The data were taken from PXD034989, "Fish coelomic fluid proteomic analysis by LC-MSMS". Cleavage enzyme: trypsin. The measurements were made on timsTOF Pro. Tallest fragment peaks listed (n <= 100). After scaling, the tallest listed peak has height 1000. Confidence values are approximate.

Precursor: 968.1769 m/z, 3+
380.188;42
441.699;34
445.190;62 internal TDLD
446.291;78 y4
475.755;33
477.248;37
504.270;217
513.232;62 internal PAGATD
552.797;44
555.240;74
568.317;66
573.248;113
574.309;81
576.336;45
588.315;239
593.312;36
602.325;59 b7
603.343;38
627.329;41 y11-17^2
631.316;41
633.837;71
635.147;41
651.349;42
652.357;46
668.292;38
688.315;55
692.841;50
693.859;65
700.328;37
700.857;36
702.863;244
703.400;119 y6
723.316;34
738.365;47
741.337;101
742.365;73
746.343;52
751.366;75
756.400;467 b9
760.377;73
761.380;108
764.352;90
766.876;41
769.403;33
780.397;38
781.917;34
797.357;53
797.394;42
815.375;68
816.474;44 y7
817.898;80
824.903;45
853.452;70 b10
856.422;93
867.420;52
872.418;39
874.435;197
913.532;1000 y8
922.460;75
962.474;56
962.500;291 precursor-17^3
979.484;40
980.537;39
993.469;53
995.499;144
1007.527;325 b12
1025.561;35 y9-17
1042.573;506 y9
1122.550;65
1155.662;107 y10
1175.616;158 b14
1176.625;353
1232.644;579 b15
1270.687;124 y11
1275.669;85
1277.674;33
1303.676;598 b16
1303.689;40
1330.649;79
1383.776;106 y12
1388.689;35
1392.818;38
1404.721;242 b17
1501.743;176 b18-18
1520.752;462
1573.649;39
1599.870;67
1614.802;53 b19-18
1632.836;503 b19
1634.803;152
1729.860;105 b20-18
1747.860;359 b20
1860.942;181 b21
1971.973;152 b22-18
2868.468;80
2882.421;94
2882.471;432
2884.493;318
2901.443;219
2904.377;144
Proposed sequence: PVGPPGPPGPPGPAGATDLDLEPLQESLVK
Match confidence: 0.70
Alternatives: none in contention
Observed mass: 2901.509 Da